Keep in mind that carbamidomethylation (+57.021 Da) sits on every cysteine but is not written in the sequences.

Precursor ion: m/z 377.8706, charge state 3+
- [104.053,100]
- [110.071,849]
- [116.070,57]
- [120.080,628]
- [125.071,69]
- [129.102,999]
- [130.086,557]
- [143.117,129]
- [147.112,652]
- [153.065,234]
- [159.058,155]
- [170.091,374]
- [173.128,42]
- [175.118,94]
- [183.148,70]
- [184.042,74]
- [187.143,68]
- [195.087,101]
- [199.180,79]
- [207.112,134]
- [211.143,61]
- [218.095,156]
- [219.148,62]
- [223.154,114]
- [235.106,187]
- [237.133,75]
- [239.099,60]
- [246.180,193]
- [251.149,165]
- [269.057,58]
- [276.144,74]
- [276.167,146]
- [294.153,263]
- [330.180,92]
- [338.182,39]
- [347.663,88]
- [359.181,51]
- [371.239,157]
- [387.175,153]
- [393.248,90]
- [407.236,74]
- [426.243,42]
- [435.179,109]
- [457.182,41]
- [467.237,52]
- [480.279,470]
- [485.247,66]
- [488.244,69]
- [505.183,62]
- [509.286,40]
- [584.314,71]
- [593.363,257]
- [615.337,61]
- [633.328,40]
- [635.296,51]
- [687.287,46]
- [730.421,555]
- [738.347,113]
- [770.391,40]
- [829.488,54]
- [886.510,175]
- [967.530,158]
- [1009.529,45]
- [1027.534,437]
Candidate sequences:
#1 NMGVHISFVK (confident)
Modified residues: none; Chemical formula: C51H82N14O13S; Monoisotopic mass: 1130.5906 Da; Mass error: -0.6 ppm; Precursor neutral mass: 1130.590 Da; Residues the ladder does not order: N1-M2
Identified fragments:
147.112: y1
246.180: y2
393.248: y3
480.279: y4
593.363: y5
730.421: y6
829.488: y7
886.510: y8
129.102: y1-H2O
130.086: y1-NH3
635.296: b6-NH3
218.095: a2
207.112: internal SF-CO
223.154: internal HI-CO
235.106: internal SF
237.133: internal VH
251.149: internal HI
294.153: internal GVH
338.182: internal HIS
407.236: internal GVHI
485.247: internal HISF
104.053: Imm-M
110.071: Imm-H
120.080: Imm-F

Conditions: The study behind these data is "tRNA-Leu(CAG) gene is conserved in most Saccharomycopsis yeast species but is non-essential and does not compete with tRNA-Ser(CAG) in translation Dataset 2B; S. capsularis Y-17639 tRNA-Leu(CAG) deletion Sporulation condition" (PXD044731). The material is from Saccharomycopsis capsularis. Conditions of this sample: strain: NRRL Y-17639; genotype: tRNA-Leu(CAG) deletion; material: cells; treatment: sporulation condition; medium: YM agar; time: 24 days at 25 °C. For digestion, trypsin was used. Analysis was carried out on Q Exactive. The software merged each recognised isotope cluster into one peak at charge 1.